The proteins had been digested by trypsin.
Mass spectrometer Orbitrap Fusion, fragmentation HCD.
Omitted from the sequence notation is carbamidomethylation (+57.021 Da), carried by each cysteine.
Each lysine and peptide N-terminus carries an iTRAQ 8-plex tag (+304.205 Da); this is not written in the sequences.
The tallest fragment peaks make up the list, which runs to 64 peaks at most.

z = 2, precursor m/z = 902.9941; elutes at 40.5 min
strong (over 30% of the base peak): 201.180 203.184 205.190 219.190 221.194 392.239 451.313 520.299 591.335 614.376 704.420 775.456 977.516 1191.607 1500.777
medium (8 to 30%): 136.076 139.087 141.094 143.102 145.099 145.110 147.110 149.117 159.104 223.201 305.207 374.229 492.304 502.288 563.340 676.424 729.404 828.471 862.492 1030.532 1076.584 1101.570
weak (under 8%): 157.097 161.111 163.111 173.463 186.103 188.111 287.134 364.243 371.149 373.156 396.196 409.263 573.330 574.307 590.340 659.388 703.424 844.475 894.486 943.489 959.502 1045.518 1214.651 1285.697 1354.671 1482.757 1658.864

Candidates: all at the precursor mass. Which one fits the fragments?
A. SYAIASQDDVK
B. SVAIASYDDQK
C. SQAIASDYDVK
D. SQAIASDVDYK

Option D, SQAIASDVDYK.

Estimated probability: 0.99
Fragment ions: 591.335 [b3], 614.376 [y2], 704.420 [b4], 520.299 [b2], 977.516 [b7], 451.313 [y1], 392.239 [b1], 775.456 [b5], 1191.607 [b9], 563.340 [a3], 502.288 [b2-18], 1101.570 [y7], 828.471 [y4], 492.304 [a2], 729.404 [y3], 1030.532 [y6], 136.076 [imm(Y)], 676.424 [a4], 1076.584 [b8], 862.492 [b6], 573.330 [b3-18], 1285.697 [y9], 1214.651 [y8], 943.489 [y5], 1354.671 [b10], 959.502 [b7-18], 364.243 [a1], 574.307 [b3-17], 894.486 [prec-17^2], 844.475 [b6-18]